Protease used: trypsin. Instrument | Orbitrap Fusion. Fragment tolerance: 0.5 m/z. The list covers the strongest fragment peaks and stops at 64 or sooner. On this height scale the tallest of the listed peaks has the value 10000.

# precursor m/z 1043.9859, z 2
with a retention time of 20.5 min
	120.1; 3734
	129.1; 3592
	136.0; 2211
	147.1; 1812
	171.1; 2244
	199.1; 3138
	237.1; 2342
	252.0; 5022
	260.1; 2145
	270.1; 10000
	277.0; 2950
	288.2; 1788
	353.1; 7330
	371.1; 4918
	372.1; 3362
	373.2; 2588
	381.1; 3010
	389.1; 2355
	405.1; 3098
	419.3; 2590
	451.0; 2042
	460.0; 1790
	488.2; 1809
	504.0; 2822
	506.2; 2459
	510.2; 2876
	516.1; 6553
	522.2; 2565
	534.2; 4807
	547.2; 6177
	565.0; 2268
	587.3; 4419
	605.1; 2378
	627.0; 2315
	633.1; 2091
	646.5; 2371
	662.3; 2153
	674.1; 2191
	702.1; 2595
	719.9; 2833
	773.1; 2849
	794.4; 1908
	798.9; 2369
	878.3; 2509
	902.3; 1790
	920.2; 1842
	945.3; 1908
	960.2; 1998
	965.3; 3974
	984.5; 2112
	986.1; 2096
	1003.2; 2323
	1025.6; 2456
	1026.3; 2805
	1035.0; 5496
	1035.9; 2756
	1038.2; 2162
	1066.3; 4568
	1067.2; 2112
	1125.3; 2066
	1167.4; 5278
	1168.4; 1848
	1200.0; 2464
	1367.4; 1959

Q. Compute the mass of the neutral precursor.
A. The neutral mass is 2085.957 Da, from (m/z − 1.00728) × 2.

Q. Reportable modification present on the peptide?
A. None to report.

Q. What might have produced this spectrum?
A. TPATYADAETTSTDDSSILK
Confidence: 99%
Alternative assignments: -

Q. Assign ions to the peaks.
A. 129.1 -> y1-H2O, 136.0 -> immonium Y, 147.1 -> y1, 171.1 -> a2, 199.1 -> b2, 252.0 -> b3-H2O, 260.1 -> y2, 270.1 -> b3, 353.1 -> b4-H2O, 371.1 -> b4, 460.0 -> y4, 506.2 -> a5, 516.1 -> b5-H2O, 534.2 -> b5, 547.2 -> y5, 587.3 -> b6-H2O, 605.1 -> b6, 662.3 -> y6, 702.1 -> b7-H2O, 719.9 -> b7, 773.1 -> b8-H2O, 878.3 -> y8, 902.3 -> b9-H2O, 920.2 -> b9, 965.3 -> y9, 1003.2 -> b10-H2O, 1035.0 -> precursor-H2O 2+, 1066.3 -> y10, 1067.2 -> y10 M+1, 1167.4 -> y11, 1168.4 -> y11 M+1, 1367.4 -> y13

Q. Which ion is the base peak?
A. m/z 270.1 is labelled b3, which refers to the first 3 residues (TPA), charge 1+.

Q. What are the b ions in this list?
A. b2, b3, b4, b5, b6, b7 and b9.

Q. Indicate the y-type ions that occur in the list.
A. y1, y2, y4, y5, y6, y8, y9, y10, y11 and y13.